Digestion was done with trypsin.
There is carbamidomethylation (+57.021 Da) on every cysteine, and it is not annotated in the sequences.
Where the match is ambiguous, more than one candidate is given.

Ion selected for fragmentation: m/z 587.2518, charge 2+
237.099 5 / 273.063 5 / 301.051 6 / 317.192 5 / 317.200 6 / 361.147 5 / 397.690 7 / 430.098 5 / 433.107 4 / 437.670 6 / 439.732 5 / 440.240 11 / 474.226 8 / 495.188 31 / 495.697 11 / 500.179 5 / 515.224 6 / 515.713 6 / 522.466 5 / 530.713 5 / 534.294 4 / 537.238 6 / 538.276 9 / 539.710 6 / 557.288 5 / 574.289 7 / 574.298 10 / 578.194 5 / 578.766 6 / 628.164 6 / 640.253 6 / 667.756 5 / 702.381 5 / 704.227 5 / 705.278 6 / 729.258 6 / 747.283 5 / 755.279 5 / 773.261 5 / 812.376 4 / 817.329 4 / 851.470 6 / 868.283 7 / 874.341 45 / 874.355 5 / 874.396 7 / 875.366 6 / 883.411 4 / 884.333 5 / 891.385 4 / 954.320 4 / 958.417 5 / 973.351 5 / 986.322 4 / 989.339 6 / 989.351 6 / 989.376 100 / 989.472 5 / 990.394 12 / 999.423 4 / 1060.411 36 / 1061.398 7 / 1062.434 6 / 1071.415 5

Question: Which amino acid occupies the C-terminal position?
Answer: Arginine (R)

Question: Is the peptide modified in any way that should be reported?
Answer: Yes, the peptide carries phosphorylation on Y5.

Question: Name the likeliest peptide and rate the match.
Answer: IADGY[+79.9663]EQAAR (prob. 0.99)

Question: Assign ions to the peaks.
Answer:
317.192	y3
574.298	y5
817.329	y6
874.341	y7
437.670	y7++
989.376	y8
495.188	y8++
1060.411	y9
530.713	y9++
729.258	b6

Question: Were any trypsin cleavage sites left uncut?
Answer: It has none.

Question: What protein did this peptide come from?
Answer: T-complex protein 1 subunit epsilon (CCT5, P48643), residues 133 to 142.

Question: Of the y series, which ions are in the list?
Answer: y3, y5, y6, y7, y8 and y9.

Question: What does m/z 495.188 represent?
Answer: mz=495.188; ion=y8++; description=the last 8 residues (DGYEQAAR), charge 2+